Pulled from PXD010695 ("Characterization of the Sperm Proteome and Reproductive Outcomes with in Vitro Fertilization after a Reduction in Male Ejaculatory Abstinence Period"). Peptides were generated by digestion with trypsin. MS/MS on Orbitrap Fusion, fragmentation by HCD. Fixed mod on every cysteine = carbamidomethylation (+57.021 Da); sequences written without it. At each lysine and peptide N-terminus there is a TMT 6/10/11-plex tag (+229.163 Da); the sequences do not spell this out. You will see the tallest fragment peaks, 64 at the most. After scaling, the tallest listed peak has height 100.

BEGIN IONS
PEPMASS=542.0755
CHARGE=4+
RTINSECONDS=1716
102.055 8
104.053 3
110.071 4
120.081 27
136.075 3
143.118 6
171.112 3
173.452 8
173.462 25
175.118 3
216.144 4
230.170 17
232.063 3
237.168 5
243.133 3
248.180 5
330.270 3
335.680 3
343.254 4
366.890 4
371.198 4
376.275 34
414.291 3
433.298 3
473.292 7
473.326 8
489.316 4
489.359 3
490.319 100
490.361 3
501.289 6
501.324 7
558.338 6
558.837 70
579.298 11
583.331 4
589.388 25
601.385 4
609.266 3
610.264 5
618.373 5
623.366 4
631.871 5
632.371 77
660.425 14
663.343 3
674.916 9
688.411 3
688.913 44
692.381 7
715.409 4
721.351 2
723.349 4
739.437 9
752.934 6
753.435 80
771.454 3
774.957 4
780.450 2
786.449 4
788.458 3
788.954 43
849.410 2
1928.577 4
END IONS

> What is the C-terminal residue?
Lysine, i.e. K.

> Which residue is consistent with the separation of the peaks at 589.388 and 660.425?
Spacing 71.037 -> alanine (A), residue mass 71.037.

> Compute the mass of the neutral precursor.
Take the m/z, subtract 1.00728, multiply what remains by 4, and you get 2164.273 Da.

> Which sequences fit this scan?
IATEKDFLEAVNK - confident

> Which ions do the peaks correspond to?
y2 490.319 | b9^2+ 753.435 | b7^2+ 632.371 | b6^2+ 558.837 | b8^2+ 688.913 | b10^2+ 788.954 | y1 376.275 | immonium F 120.081 | y3 589.388 | cleaved tag 230.170 | y4 660.425 | immonium E 102.055 | y2-NH3 473.292 | b5^2+ 501.324 | int. AV-CO 143.118 | b1 343.254 | b7-H2O^2+ 623.366 | int. LE 243.133 | b2 414.291 | int. AV 171.112 | y5-H2O 771.454

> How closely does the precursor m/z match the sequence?
m/z calculated: 542.0751. Resulting error: +0.8 ppm.